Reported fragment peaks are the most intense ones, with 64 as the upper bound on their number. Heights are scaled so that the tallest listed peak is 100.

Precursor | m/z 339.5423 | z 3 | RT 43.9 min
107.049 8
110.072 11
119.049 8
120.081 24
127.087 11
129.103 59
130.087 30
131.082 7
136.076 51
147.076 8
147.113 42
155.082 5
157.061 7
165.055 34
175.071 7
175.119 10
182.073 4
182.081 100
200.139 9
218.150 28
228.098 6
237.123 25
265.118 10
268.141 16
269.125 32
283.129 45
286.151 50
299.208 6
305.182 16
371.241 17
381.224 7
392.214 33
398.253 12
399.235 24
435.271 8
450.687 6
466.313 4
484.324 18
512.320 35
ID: ERILLSSAK (confident)
Molecular formula: C44H81N13O14
Calculated monoisotopic mass: 1015.6026 Da
Mass error: +2.4 ppm
Matched intensity: 50%
Bonds covered: 7 of 8
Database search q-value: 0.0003
Protein: Albumin (ALB, P35747)
Residues: 210-218
Organism: Equus caballus
Neutral mass: 1015.605 Da
Stretches of unproven order: E1-R2
Marked peaks: 129.103 (y1-H2O), 130.087 (y1-NH3), 147.113 (y1), 200.139 (y2-H2O), 218.150 (y2), 268.141 (b2-H2O), 269.125 (b2-NH3), 286.151 (b2), 305.182 (y3), 371.241 (a3), 381.224 (b3-H2O), 392.214 (y4), 399.235 (b3), 484.324 (a4), 512.320 (b4)

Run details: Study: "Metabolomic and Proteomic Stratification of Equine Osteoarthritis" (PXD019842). The analysed material came from Equus caballus. Enzymatic digestion was performed using trypsin. Instrument | Q Exactive.